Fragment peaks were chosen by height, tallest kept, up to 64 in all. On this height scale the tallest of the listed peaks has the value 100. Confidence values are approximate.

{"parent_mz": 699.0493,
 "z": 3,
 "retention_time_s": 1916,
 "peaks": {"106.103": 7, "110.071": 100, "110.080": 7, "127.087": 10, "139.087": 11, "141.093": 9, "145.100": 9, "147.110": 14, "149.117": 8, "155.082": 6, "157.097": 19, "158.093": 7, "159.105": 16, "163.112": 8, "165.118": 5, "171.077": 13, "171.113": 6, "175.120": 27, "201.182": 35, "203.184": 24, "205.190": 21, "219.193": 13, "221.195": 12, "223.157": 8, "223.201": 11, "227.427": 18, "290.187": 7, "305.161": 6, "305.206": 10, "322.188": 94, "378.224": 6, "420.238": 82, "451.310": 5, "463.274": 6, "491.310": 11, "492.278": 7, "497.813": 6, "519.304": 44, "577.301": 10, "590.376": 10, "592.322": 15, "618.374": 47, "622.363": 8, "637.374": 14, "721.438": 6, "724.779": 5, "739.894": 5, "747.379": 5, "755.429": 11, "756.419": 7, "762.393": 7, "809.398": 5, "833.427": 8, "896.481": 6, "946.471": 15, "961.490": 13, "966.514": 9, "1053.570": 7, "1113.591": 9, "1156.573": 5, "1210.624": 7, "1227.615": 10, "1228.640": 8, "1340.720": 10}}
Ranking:
- [+304.2054]-DVVHIDNEK[+304.2054]DFR - confident, 99%
Modifications: an iTRAQ 8-plex tag on the N-terminus and an iTRAQ 8-plex tag on K9
Formula: C78[13C]14H147N25[15N]2O28
Explained intensity: 49%
Backbone bonds with an ion: 8 of 11
Measured neutral mass: 2094.126 Da
Marked peaks: 110.071 Imm-H, 158.093 y(1)-NH3, 175.120 y(1), 305.161 y(2)-NH3, 322.188 y(2), 378.224 b(4)^2, 420.238 b(1), 491.310 a(2), 492.278 b(6)^2, 519.304 b(2), 590.376 a(3), 618.374 b(3), 755.429 b(4), 1210.624 y(7)-NH3, 1227.615 y(7), 1340.720 y(8)

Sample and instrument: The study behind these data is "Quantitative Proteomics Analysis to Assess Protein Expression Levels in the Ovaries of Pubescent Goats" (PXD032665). In terms of species, the sample is from Capra hircus. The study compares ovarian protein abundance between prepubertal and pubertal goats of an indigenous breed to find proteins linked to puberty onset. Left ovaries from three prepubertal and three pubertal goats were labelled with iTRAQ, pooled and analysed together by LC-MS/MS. Sample conditions: strain: Anhui white goat; material: ovary; itraq mix: prepubertal and pubertal ovaries. Protein digestion was performed with trypsin. The mass spectrometer used for acquisition was Q Exactive HF.